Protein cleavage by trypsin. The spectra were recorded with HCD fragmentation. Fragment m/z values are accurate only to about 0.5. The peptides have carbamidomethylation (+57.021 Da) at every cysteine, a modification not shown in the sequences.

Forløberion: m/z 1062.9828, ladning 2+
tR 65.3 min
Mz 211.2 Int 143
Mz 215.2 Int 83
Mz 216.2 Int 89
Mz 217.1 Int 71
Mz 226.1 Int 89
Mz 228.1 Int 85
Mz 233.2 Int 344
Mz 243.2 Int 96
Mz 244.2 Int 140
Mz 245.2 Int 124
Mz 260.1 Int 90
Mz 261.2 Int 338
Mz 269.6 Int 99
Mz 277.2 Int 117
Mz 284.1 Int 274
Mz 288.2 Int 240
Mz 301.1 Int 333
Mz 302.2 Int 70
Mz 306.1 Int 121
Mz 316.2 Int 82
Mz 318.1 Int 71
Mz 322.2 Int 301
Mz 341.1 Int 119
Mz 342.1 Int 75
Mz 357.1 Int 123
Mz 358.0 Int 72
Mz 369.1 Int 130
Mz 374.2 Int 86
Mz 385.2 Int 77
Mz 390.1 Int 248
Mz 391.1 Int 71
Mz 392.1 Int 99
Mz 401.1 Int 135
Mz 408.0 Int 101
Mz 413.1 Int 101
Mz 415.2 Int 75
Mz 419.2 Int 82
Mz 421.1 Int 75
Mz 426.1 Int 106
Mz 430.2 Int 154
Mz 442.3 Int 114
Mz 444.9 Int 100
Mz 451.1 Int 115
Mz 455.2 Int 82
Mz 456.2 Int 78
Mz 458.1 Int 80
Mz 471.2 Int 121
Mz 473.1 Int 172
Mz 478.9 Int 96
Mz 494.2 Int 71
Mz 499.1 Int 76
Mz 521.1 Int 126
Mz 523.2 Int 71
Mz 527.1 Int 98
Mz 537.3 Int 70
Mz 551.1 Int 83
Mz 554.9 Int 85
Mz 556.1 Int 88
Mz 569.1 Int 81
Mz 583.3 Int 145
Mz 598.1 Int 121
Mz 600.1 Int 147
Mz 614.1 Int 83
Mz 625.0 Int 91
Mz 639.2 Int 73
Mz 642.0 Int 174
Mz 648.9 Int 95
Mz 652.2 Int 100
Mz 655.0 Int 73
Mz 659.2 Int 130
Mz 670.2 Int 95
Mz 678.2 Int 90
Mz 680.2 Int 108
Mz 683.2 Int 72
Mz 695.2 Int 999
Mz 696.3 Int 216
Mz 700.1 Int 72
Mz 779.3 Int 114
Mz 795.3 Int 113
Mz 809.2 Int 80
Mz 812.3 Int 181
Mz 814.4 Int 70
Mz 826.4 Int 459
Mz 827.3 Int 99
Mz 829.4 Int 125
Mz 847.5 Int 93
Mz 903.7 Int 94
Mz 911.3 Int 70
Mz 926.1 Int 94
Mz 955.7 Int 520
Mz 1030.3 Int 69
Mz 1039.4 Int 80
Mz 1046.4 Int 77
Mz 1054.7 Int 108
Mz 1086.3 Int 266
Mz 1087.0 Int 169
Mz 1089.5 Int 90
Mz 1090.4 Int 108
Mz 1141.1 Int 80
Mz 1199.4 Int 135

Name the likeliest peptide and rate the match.
GIWNENDPLMEMPFEFR 0.99

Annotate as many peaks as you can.
- 322.2: y2 +FR
- 451.1: y3 +E
- 598.1: y4 +F
- 695.2: y5 +P
- 826.4: y6 +M
- 955.7: y7 +E
- 1086.3: y8 +M
- 1199.4: y9 +L
- 648.9: y10(2+) +P
- 357.1: b3 +GIW
- 471.2: b4 +N
- 600.1: b5 +E
- 829.4: b7 +ND
- 1039.4: b9 +PL
- 678.2: y5-NH3
- 809.2: y6-NH3
- 812.3: b7-NH3
- 827.3: y6 M+1

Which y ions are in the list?
y2, y3, y4, y5, y6, y7, y8, y9 and y10.

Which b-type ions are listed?
b3, b4, b5, b7 and b9.

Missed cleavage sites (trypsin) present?
No.

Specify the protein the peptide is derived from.
Endonuclease YhcR (yhcR, P54602), residues 513 to 529.